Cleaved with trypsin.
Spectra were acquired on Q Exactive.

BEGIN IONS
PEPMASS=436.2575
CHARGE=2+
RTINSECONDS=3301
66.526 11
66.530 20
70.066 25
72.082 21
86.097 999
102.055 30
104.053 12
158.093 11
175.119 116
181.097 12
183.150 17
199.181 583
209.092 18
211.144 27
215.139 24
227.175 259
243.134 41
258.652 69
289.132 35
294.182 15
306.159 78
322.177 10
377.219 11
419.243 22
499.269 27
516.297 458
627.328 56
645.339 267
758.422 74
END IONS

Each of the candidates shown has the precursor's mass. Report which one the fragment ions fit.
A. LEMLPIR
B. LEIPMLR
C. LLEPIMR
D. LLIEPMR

LLEPIMR, option C.

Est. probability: 0.99
Peak labels:
70.07 → Imm-P
86.10 → Imm-L/I
102.06 → Imm-E
104.05 → Imm-M
158.09 → y1-NH3
175.12 → y1
183.15 → int. PI-CO
199.18 → a2
211.14 → int. PI
215.14 → int. LE-CO
227.18 → b2
243.13 → int. LE
258.65 → y4++
289.13 → y2-NH3
306.16 → y2
419.24 → y3
499.27 → y4-NH3
516.30 → y4
627.33 → y5-H2O
645.34 → y5
758.42 → y6